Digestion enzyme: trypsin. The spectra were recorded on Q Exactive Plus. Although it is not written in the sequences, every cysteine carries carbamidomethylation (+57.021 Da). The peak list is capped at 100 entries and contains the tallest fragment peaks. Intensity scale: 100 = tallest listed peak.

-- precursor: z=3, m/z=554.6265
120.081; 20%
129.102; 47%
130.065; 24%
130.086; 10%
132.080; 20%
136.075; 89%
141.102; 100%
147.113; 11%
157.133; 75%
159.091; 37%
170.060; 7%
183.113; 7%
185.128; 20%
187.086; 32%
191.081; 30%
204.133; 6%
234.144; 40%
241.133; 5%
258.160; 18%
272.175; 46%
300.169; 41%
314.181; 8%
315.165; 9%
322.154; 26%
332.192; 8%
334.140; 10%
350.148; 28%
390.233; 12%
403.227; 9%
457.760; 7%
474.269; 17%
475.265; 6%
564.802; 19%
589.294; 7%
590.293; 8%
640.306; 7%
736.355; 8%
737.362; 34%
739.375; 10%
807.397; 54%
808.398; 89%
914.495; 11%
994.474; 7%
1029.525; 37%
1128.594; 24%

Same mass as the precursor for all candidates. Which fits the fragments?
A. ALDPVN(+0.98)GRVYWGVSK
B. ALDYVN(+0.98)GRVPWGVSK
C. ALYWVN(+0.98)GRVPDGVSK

Candidate C. Per candidate, the matched b and y ions number 5 for A, 5 for B and 10 for C.

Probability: 98%
Fragment matches:
129.10 → y1-18
130.09 → y1-17
136.08 → Y immonium
147.11 → y1
157.13 → a2
159.09 → W immonium
185.13 → b2
234.14 → y2
390.23 → y4
457.76 → y9^2
564.80 → y11^2
739.38 → y13^2
914.50 → y9
1029.53 → y10
1128.59 → y11